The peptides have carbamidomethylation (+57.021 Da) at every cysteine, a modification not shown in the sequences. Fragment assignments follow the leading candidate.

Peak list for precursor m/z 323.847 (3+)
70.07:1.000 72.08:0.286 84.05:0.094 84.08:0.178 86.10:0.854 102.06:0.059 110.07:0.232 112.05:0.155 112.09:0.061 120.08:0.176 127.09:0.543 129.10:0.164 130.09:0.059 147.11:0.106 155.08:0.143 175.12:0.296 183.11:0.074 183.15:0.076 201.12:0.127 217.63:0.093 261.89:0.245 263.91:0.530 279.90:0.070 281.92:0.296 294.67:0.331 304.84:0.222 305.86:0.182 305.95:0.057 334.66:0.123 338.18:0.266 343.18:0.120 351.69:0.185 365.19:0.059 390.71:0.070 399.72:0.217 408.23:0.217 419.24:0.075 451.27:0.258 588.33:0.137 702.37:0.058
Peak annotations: 70.07 Imm-P, 86.10 Imm-L/I, 110.07 Imm-H, 112.09 Imm-R-17, 127.09 a2, 155.08 b2, 175.12 y1, 294.67 y4^2+, 304.84 y7^3+, 338.18 y2, 343.18 y5-17^2+, 351.69 y5^2+, 365.19 int LNH, 399.72 y6-17^2+, 408.23 y6^2+, 451.27 y3, 588.33 y4, 702.37 y5
Proposed sequence: GPLNHLYR
Match confidence: 99%
Runners-up: none
Calculated monoisotopic mass: 968.5192 Da
Cleavages seen: 7 of 7
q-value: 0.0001
Taxon: Homo sapiens
Precursor neutral mass: 968.519 Da

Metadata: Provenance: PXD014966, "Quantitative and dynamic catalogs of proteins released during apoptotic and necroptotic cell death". The sample is from Homo sapiens. Conditions of this sample: treatment: vehicle (DMSO); time: 7 h; method: label-free. Peptides were produced with trypsin as the protease. Fragmentation was done with HCD.